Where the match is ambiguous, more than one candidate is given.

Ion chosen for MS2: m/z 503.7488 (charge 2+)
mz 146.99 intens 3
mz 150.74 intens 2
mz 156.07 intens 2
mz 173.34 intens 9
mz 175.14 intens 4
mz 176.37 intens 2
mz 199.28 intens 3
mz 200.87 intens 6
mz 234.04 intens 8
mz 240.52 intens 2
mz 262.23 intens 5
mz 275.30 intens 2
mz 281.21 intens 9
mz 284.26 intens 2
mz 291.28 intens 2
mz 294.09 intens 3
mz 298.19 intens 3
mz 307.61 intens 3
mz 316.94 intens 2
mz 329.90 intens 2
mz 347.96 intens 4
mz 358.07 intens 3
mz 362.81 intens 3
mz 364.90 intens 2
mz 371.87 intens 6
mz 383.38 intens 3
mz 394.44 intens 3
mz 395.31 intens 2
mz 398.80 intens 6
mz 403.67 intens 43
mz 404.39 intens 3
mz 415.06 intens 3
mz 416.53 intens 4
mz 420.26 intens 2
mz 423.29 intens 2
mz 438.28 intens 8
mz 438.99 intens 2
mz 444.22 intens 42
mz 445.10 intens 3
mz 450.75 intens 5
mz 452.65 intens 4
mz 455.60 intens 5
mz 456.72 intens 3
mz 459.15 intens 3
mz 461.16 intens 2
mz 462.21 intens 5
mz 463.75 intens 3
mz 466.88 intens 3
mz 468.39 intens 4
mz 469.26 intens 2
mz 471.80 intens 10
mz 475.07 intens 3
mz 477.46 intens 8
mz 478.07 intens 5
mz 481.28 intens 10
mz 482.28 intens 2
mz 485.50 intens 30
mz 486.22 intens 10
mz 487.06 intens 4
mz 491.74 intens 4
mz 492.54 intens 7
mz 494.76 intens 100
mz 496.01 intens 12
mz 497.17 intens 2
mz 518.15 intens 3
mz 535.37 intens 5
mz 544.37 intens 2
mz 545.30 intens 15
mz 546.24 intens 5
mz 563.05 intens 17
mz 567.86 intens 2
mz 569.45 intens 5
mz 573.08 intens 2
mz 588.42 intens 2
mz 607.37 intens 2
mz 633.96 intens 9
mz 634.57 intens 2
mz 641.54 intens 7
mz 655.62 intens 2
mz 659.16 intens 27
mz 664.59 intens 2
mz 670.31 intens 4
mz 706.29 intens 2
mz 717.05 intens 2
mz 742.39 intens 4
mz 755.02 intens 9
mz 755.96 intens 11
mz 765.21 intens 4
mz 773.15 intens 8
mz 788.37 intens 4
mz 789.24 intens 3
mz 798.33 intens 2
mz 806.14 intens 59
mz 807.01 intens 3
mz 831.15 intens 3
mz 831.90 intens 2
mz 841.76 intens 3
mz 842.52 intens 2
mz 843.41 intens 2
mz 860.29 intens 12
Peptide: AEM[Oxidation]NTPLSK
Assignment confidence: 0.99
Chemical formula: C41H71N11O16S | Monoisotopic mass: 1005.4801 Da | Mass error: +2.9 ppm | Bond coverage: 6 of 8 | Organism: Trichococcus patagoniensis | Residues whose order the peaks leave open: A1-E2, P6-L7
Fragment assignments: 146.99 is y1; 200.87 is b2; 234.04 is y2; 347.96 is b3; 403.67 is y7²⁺; 444.22 is y4; 494.76 is precursor-H2O²⁺; 545.30 is y5; 546.24 is y5 M+1; 563.05 is b5; 659.16 is y6; 773.15 is b7; 788.37 is y7-H2O; 806.14 is y7; 807.01 is y7 M+1; 860.29 is b8

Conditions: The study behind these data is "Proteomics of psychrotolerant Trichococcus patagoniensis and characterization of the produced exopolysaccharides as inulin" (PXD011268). Organism of origin: Trichococcus patagoniensis. Sample conditions: strain: DSM 18806T; material: cells; treatment: growth at 0 °C; extract: French press lysate, in-gel tryptic digest; fraction: gel slice a. The digesting enzyme was trypsin. Spectra were acquired by CID fragmentation; the instrument was LTQ Orbitrap. Low-resolution MS/MS; allow 0.5 m/z on fragment masses.